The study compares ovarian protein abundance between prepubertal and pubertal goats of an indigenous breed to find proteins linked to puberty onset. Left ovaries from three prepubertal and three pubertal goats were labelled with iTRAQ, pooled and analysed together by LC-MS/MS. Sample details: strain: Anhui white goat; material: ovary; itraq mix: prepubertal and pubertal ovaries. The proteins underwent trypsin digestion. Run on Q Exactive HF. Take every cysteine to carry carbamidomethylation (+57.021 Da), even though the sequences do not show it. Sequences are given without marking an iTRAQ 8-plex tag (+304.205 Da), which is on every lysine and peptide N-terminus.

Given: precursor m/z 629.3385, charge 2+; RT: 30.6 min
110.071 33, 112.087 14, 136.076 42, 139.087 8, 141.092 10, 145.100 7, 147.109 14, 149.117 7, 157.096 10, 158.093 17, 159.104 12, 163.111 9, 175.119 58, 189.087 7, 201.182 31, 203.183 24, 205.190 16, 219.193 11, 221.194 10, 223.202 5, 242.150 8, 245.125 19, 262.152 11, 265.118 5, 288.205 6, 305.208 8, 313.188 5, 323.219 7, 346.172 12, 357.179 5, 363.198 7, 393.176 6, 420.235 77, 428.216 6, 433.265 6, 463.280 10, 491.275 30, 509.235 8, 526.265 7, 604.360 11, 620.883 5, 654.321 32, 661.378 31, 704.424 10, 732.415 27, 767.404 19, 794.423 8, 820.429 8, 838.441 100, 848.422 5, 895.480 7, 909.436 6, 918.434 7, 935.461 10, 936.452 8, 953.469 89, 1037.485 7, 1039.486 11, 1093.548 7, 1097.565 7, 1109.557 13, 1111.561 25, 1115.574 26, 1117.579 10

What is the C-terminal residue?
R (arginine).

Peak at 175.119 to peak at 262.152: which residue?
A gap of 87.033 fits serine (S), residue mass 87.032.

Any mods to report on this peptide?
The answer is no.

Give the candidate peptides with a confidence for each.
DALGAYTSR, 0.99

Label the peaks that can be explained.
838.441 -> y8, 420.235 -> b1, 175.119 -> y1, 136.076 -> imm. Y, 654.321 -> y6, 661.378 -> b4, 491.275 -> b2, 732.415 -> b5, 767.404 -> y7, 245.125 -> y2-NH3, 158.093 -> y1-NH3, 112.087 -> imm. R-NH3, 346.172 -> y3-NH3, 604.360 -> b3, 262.152 -> y2, 463.280 -> a2, 704.424 -> a5, 820.429 -> y8-H2O, 242.150 -> internal-ALG, 509.235 -> y4-NH3, 895.480 -> b6, 526.265 -> y4, 363.198 -> y3, 189.087 -> internal-TS, 393.176 -> internal-GAYT, 265.118 -> internal-YT, 313.188 -> internal-ALGA

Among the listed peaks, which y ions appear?
y1, y2, y3, y4, y6, y7 and y8.

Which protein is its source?
Tankyrase 1-binding protein C-terminal domain-containing protein (A0A8C2R093), residues 979 to 987 (other genes whose proteins hold it: 7).